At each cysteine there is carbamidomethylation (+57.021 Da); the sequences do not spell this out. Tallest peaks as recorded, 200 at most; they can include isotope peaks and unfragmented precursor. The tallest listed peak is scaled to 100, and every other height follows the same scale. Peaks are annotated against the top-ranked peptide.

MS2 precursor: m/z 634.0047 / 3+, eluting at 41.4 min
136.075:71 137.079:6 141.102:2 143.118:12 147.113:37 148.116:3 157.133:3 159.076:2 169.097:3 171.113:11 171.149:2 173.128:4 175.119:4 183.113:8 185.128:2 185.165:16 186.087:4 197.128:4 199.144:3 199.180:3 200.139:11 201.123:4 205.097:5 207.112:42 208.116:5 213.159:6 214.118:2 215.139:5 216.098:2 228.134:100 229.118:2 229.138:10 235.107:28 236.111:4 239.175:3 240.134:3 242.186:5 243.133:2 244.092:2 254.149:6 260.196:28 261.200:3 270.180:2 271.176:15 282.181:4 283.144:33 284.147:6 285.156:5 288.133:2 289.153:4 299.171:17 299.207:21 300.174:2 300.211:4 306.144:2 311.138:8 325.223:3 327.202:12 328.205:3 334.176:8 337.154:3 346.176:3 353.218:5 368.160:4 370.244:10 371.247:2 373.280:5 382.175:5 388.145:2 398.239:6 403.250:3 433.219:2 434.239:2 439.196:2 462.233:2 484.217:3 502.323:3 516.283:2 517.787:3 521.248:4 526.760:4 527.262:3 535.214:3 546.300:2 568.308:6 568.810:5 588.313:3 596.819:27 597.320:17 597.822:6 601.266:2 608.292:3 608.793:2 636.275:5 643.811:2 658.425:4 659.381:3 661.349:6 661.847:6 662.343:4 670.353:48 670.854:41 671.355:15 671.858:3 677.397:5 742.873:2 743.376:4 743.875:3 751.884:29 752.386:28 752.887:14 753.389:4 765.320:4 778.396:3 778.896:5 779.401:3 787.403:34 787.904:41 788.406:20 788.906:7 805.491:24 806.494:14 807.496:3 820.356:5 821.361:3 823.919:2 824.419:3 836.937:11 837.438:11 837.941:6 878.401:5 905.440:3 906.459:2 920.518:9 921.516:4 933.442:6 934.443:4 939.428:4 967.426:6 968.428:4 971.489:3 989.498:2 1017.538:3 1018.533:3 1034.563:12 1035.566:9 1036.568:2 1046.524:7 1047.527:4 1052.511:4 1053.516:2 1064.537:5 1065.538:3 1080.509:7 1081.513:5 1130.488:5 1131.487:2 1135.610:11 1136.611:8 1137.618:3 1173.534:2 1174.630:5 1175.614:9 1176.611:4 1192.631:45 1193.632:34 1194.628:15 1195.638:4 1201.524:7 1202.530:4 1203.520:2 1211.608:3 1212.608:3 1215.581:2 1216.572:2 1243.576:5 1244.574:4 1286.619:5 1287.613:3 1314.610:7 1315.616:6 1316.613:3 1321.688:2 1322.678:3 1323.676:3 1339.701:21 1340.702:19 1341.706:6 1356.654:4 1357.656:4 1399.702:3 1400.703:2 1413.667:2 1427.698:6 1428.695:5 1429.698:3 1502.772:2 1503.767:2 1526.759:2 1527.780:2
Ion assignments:
immonium Y	136.08
immonium Y isotope	137.08
internal GL-CO	143.12
y1	147.11
y1 isotope	148.12
internal GT	159.08
internal GL	171.11
internal LV-CO	185.17
a3	200.14
internal FG	205.10
internal AY-CO	207.11
internal AY-CO isotope	208.12
internal LV	213.16
internal EI-CO	215.14
internal TN	216.10
b3	228.13
b3 isotope	229.14
internal AY	235.11
internal AY isotope	236.11
y2-H2O	242.19
internal EI	243.13
y2	260.20
y2 isotope	261.20
internal GLV	270.18
internal YF-CO	283.14
internal YF-CO isotope	284.15
internal FGT-H2O	288.13
a4	299.21
a4 isotope	300.21
internal FGT	306.14
internal YF	311.14
b4	327.20
b4 isotope	328.21
internal VAY	334.18
internal YFG	368.16
a5	370.24
a5 isotope	371.25
y3	373.28
internal AYF	382.18
internal GTND	388.15
b5	398.24
y6++	403.25
internal FRE	433.22
internal AYFG	439.20
y4	502.32
y8++	517.79
internal FREI	546.30
y9++	568.31
y9++ isotope	568.81
y10++	596.82
y10++ isotope	597.32
y10++ 2nd isotope	597.82
y5	658.43
y11-H2O++	661.35
y11-H2O++ isotope	661.85
y11-H2O++ 2nd isotope	662.34
y11++	670.35
y11++ isotope	670.85
y11++ 2nd isotope	671.36
y11++ 3rd isotope	671.86
y12-H2O++	742.87
y12-NH3++	743.38
y12-NH3++ isotope	743.88
y12++	751.88
y12++ isotope	752.39
y12++ 2nd isotope	752.89
y12++ 3rd isotope	753.39
y13-H2O++	778.40
y13-NH3++	778.90
y13-NH3++ isotope	779.40
y13++	787.40
y13++ isotope	787.90
y13++ 2nd isotope	788.41
y13++ 3rd isotope	788.91
y6	805.49
y6 isotope	806.49
y6 2nd isotope	807.50
y14++	836.94
y14++ isotope	837.44
y14++ 2nd isotope	837.94
y7	920.52
y7 isotope	921.52
y8-NH3	1017.54
y8-NH3 isotope	1018.53
y8	1034.56
y8 isotope	1035.57
y8 2nd isotope	1036.57
y9	1135.61
y9 isotope	1136.61
y9 2nd isotope	1137.62
y10-H2O	1174.63
y10-NH3	1175.61
y10-NH3 isotope	1176.61
y10	1192.63
y10 isotope	1193.63
y10 2nd isotope	1194.63
y10 3rd isotope	1195.64
y11-H2O	1321.69
y11-NH3	1322.68
y11-NH3 isotope	1323.68
y11	1339.70
y11 isotope	1340.70
y11 2nd isotope	1341.71
y12	1502.77
y12 isotope	1503.77
Leading candidate: GGLVAYFGTNDFREILK (prob. 0.99)
Elemental formula: C88H134N22O25
Error: +1.7 ppm
Bond coverage: 14 of 16
Protein: Probable butyrate kinase (buk, B5Y8N0)
Residues: 253-269
Organism: Coprothermobacter proteolyticus
Observed mass: 1898.992 Da
Order not shown by the fragments: G1-L3

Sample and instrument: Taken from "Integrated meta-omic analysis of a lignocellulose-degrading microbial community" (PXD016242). For digestion, trypsin was used. The spectra come from Q Exactive, and fragmentation was by HCD.